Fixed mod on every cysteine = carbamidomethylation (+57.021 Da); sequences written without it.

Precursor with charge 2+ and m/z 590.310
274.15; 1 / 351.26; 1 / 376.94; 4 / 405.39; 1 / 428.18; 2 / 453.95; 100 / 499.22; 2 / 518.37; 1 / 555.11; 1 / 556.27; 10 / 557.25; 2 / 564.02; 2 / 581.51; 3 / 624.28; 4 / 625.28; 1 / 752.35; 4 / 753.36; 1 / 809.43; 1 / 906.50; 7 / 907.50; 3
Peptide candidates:
* SGQ(+0.98)PGPVGPAGVR (0.98)
Molecular formula: C50H82N16O17
Calculated mass: 1178.6044 Da
Share of listed intensity explained: 87%
Bonds covered: 4 of 12
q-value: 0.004
Protein: Collagen alpha-2(I) chain (Col1a2, Q01149)
Residues: 1074-1086
Protein's organism: Mus musculus
Neutral mass: 1178.605 Da
Residues whose order the peaks leave open: S1-Q3, P4-G5, P6-V7, P9-R13
Fragment assignments: y8^2 at 376.94, b5 at 428.18, y10^2 at 453.95, y5 at 499.22, y6 at 556.27, y6 13C at 557.25, p-H2O^2 at 581.51, b7 at 624.28, b7 13C at 625.28, y8 at 752.35, y8 13C at 753.36

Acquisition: Source organism: Mus musculus. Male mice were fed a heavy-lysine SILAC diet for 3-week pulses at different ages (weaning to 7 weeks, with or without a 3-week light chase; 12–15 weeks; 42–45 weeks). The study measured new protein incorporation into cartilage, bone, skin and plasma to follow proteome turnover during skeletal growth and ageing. Sample conditions: treatment: pulsed SILAC heavy lysine diet. Protein cleavage by trypsin. Precursor fragmentation: CID. Fragment tolerance: 0.5 m/z.